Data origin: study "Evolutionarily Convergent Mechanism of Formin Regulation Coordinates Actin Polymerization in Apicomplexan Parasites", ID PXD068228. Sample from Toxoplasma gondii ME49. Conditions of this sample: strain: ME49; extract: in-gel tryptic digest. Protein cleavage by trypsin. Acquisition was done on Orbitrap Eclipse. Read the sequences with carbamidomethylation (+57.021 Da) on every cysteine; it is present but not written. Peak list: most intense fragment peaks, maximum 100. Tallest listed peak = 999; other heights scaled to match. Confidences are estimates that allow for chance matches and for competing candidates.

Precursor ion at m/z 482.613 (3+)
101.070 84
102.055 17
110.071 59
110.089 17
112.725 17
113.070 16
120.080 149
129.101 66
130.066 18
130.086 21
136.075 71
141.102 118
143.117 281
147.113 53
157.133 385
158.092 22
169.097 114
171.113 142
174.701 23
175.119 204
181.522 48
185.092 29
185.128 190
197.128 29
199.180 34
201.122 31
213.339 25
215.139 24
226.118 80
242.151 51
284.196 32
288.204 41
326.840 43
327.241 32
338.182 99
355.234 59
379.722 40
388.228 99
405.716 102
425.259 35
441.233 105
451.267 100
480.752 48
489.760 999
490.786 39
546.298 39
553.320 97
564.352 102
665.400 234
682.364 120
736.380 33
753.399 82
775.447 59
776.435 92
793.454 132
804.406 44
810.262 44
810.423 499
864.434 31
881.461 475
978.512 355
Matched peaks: 175.119 (y1 +R), 288.204 (y2 +I), 425.259 (y3 +H), 553.320 (y4 +Q), 682.364 (y5 +E), 753.399 (y6 +A), 810.423 (y7 +G), 405.716 (y7(2+)), 881.461 (y8 +A), 441.233 (y8(2+)), 978.512 (y9 +P), 489.760 (y9(2+)), 546.298 (y10(2+) +L), 185.128 (b2 +AL), 355.234 (b4 +LG), 158.092 (y1-NH3), 736.380 (y6-NH3), 864.434 (y8-NH3), 480.752 (y9-H2O(2+)), 157.133 (a2), 327.241 (a4), 141.102 (int. PA-CO), 169.097 (int. PA), 226.118 (int. PAG), 284.196 (int. LLG), 101.070 (immonium Q), 102.055 (immonium E), 110.071 (immonium H)
Matches:
1. ALLGLPAGAEQHIR	high
PTMs: none
Chemical formula: C64H108N20O18
Monoisotopic mass: 1444.8150 Da
Backbone bonds with an ion: 11 of 13
Protein match: AP2 domain transcription factor AP2IX-7 (AP2IX7, S8GHU6)
Measured neutral mass: 1444.817 Da
Order not fixed by the main ion series: A1-L2, L3-G4
Likely interfering peptide: GLQTLLYR (2+, m/z 482.28): 171.113 (b2), 338.182 (y2), 451.267 (y3), 564.352 (y4), 665.400 (y5), 793.454 (y6)